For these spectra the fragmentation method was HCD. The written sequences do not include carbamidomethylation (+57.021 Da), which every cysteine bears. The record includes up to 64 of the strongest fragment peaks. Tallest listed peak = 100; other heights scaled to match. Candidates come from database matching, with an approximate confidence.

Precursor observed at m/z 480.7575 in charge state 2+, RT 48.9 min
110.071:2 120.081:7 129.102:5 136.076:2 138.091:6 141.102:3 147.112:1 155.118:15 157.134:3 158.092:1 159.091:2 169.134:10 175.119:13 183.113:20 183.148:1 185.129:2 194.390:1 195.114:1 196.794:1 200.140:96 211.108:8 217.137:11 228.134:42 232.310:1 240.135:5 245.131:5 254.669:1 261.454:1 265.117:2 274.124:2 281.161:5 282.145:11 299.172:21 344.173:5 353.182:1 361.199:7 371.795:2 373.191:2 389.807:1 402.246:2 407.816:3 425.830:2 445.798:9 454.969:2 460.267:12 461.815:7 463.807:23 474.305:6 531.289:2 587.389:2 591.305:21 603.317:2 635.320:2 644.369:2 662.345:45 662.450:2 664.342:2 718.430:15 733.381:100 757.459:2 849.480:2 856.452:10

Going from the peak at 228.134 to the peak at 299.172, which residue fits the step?
Delta = 71.038; match: alanine (A) (residue mass 71.037).

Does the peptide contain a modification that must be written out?
Modifications to report: none.

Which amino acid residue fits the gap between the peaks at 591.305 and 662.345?
Difference 71.040, in line with alanine (A) (residue mass 71.037).

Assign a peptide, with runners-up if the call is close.
NLAAMVWR - near certain

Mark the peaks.
157.13 = int(LA-CO); 158.09 = y1-NH3; 159.09 = immonium W; 175.12 = y1; 185.13 = int(LA); 200.14 = a2; 211.11 = b2-NH3; 228.13 = b2; 274.12 = int(AAM); 281.16 = b3-H2O; 282.15 = b3-NH3; 299.17 = b3; 344.17 = y2-NH3; 353.18 = b4-NH3; 361.20 = y2; 373.19 = int(AAMV); 460.27 = y3; 591.31 = y4; 662.35 = y5; 733.38 = y6

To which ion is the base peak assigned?
The ion at m/z 733.381 is y6, corresponding to the last 6 residues (AAMVWR), charge 1+.

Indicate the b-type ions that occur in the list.
b2 and b3.

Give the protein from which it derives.
SREBP regulating gene protein (SPRING1, Q9H741), residues 3 to 10.

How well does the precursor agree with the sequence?
A theoretical m/z of 480.7578 puts the error at -0.7 ppm.